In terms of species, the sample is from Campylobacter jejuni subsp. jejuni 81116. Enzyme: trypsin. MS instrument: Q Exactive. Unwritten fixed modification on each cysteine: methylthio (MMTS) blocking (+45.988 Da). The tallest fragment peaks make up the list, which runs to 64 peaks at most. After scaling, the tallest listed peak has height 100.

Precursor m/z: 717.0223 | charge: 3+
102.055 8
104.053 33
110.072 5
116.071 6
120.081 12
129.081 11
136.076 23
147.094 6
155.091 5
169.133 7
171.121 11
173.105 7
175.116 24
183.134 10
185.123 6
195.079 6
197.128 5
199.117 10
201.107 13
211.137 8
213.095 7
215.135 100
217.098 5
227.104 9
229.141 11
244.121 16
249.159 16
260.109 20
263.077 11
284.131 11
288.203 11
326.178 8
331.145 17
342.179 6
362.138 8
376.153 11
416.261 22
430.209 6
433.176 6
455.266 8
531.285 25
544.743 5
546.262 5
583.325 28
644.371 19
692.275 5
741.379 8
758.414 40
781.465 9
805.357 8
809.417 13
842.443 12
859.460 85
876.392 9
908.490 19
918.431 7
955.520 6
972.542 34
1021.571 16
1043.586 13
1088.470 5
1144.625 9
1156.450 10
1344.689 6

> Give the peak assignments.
{"175.116": "y(1)", "288.203": "y(2)", "416.261": "y(3)", "531.285": "y(4)", "644.371": "y(5)", "758.414": "y(6)", "859.460": "y(7)", "972.542": "y(8)", "1043.586": "y(9)", "1144.625": "y(10)", "1344.689": "y(12)", "260.109": "b(3)", "331.145": "b(4)", "430.209": "b(5)", "692.275": "b(7)", "805.357": "b(8)", "876.392": "b(9)", "741.379": "y(6)-17", "842.443": "y(7)-17", "955.520": "y(8)-17", "1088.470": "b(11)-18", "362.138": "int VM[+15.9949]D", "376.153": "int M[+15.9949]DI", "433.176": "int AVM[+15.9949]D", "102.055": "immonium E", "104.053": "immonium M"}

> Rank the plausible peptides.
GAMAVM[+15.9949]DIAETAITNLDQIR (0.99)

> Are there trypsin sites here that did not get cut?
No, none.